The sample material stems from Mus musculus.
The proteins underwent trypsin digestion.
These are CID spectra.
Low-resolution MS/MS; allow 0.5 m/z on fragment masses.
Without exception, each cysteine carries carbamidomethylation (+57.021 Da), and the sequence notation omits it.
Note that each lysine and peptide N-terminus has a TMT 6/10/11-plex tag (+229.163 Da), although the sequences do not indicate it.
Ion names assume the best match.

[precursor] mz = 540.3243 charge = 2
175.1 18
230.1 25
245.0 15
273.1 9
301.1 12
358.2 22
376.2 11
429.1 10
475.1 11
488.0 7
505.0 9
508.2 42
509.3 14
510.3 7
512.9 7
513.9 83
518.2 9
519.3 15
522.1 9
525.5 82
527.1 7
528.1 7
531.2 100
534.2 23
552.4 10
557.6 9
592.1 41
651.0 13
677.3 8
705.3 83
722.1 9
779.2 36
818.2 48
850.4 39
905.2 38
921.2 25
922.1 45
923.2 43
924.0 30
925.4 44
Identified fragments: 175.1 y1+ +R, 488.0 y4+ +ILS, 651.0 y5+ +Y, 722.1 y6+ +A, 779.2 y7+ +G, 301.1 b1+ +A, 358.2 b2+ +G, 429.1 b3+ +A, 592.1 b4+ +Y, 705.3 b5+ +I, 818.2 b6+ +L, 905.2 b7+ +S, 273.1 a1+, 677.3 a5+, 245.0 y2-NH3+ or y4++, 531.2 p-H2O++
Interpretation: AGAYILSR
Confidence: high, 99%
Next best: none
Chemical formula: C46[13C]4H83N12[15N]O13 | Precursor error: +0.2 ppm | Intensity explained: 44% | Bonds covered: 7 of 7 | Neutral mass: 1078.634 Da | Specificity: one end was not made by the enzyme | Stretches of unproven order: none